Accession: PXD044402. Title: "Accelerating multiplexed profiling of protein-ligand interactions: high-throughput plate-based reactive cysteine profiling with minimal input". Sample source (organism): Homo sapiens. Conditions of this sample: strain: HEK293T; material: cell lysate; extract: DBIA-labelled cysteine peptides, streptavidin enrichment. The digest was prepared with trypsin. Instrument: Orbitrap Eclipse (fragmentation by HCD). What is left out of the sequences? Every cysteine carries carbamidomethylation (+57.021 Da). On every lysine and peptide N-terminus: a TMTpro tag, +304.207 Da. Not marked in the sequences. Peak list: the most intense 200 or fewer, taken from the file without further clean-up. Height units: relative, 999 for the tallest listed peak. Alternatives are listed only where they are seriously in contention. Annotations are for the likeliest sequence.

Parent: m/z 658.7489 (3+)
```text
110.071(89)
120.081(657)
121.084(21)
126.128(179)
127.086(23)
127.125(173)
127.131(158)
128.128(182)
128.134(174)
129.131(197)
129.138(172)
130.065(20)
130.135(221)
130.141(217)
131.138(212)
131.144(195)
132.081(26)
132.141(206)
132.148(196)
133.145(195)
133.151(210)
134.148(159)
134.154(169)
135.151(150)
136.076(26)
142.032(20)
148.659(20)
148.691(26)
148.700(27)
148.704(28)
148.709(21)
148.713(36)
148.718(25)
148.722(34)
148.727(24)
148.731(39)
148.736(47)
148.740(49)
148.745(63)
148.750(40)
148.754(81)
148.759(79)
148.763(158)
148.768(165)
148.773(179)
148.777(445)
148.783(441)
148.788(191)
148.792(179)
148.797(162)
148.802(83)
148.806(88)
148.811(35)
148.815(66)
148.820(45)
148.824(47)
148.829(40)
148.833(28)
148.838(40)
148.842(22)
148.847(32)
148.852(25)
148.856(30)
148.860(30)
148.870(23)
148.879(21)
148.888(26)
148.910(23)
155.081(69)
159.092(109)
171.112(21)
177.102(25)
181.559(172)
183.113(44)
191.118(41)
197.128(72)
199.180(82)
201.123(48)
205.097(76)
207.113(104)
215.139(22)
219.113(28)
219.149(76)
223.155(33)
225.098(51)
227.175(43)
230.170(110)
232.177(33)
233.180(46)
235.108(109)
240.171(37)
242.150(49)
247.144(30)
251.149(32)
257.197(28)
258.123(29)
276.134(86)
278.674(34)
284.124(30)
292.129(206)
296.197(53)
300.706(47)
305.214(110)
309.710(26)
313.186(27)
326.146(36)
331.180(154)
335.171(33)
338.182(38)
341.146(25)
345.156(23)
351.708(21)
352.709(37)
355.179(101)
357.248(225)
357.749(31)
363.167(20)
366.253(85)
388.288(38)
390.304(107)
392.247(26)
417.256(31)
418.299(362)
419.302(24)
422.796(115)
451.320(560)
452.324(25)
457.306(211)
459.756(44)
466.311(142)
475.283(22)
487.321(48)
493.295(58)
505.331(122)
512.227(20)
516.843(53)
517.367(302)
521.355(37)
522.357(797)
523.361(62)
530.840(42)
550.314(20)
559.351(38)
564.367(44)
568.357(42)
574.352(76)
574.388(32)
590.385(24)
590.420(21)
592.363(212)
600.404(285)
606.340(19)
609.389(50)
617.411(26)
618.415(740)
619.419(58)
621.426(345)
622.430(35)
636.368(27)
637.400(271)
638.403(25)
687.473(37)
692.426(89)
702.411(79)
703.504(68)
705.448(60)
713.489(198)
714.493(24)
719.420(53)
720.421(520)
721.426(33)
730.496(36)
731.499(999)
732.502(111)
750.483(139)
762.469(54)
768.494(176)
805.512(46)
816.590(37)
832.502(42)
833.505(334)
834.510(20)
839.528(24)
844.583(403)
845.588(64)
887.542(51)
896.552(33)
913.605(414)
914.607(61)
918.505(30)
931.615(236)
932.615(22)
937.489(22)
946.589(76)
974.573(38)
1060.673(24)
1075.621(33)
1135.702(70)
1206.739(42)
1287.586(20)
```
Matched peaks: 451.320 -> y1 | 522.357 -> y2 | 621.426 -> y3 | 768.494 -> y4 | 839.528 -> y5 | 896.552 -> y6 | 418.299 -> b1 | 517.367 -> b2 | 618.415 -> b3 | 731.499 -> b4 | 844.583 -> b5 | 931.615 -> b6 | 1135.702 -> b8 | 1206.739 -> b9 | 505.331 -> y2-NH3 | 750.483 -> y4-H2O | 600.404 -> b3-H2O | 713.489 -> b4-H2O | 913.605 -> b6-H2O | 1060.673 -> b7-H2O | 390.304 -> a1 | 590.420 -> a3 | 703.504 -> a4 | 816.590 -> a5 | 171.112 -> internal VA | 177.102 -> internal FG-CO | 183.113 -> internal VT-H2O | 191.118 -> internal AF-CO | 197.128 -> internal TL-H2O | 199.180 -> internal LI-CO | 201.123 -> internal VT | 205.097 -> internal FG | 207.113 -> internal SF-CO | 215.139 -> internal TL | 219.113 -> internal AF | 219.149 -> internal FV-CO | 227.175 -> internal LI | 235.108 -> internal SF | 247.144 -> internal FV | 276.134 -> internal FGA | 292.129 -> internal SFG | 363.167 -> internal SFGA | 120.081 -> imm F | 305.214 -> whole tag | 126.128 -> reporter | 127.125 -> reporter | 127.131 -> reporter | 128.128 -> reporter | 128.134 -> reporter | 129.131 -> reporter | 129.138 -> reporter | 130.135 -> reporter | 130.141 -> reporter | 131.138 -> reporter | 131.144 -> reporter | 132.141 -> reporter | 132.148 -> reporter | 133.145 -> reporter | 133.151 -> reporter | 134.148 -> reporter | 134.154 -> reporter | 135.151 -> reporter | 121.084 -> imm F iso1 | 419.302 -> b1 iso1 | 452.324 -> y1 iso1 | 523.361 -> y2 iso1 | 619.419 -> b3 iso1 | 622.430 -> y3 iso1 | 714.493 -> b4-H2O iso1 | 732.502 -> b4 iso1 | 845.588 -> b5 iso1 | 914.607 -> b6-H2O iso1 | 932.615 -> b6 iso1
Best match: IVTLISFGAFVAK, 0.99
PTMs: only the fixed ones | Precursor mass error: +1.9 ppm | Explained intensity: 58% | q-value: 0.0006 | Protein: Induced myeloid leukemia cell differentiation protein Mcl-1 (MCL1, Q07820) | Residues: 264-276 | Protein's organism: Homo sapiens | Measured neutral mass: 1973.225 Da | Stretches of unproven order: none